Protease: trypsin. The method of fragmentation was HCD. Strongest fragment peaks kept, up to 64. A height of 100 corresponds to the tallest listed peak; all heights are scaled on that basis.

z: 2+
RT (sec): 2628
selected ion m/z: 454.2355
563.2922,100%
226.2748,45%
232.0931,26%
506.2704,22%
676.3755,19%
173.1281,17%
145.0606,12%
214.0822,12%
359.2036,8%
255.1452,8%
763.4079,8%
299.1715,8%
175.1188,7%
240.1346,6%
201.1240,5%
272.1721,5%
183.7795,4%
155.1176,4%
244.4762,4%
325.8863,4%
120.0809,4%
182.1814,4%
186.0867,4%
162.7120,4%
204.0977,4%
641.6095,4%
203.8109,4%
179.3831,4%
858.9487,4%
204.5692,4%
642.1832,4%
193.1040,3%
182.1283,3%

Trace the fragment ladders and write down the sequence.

With a charge of 2+, the precursor at m/z 454.2355 amounts to 906.456 Da as a neutral molecule.

With water plus a proton (19.018) as the starting point, the y ladder from the C-terminus reads:
y1 175.1188: +156.1010 = R
y2 272.1721: +97.0533 = P
y3 359.2036: +87.0315 = S
y4 506.2704: +147.0668 = F
y5 563.2922: +57.0218 = G
y6 676.3755: +113.0833 = L/I
y7 763.4079: +87.0324 = S
Delta (MH+ - last y): 144.06 = possibly G + S (order not shown)

b series from the N-terminal end, starting value H+ (1.007):
b2 145.0606: +144.0533 = possibly G + S (order not shown)
b3 232.0931: +87.0325 = S

Partial sequence: (144.0533 Da)SLGFSPR. L stands for leucine or isoleucine, which have the same mass.

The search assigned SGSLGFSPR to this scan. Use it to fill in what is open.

144.0533 Da is SG, whose residues add up to 144.053.
Peptide mass: 906.456 Da (calculated).

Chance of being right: 0.99
Fragment assignments: 120.0809 = immonium F | 145.0606 = b2 | 173.1281 = internal SL-CO | 175.1188 = y1 | 201.1240 = internal SL | 204.0977 = a3 | 214.0822 = b3-H2O | 232.0931 = b3 | 255.1452 = y2-NH3 | 272.1721 = y2 | 359.2036 = y3 | 506.2704 = y4 | 563.2922 = y5 | 676.3755 = y6 | 763.4079 = y7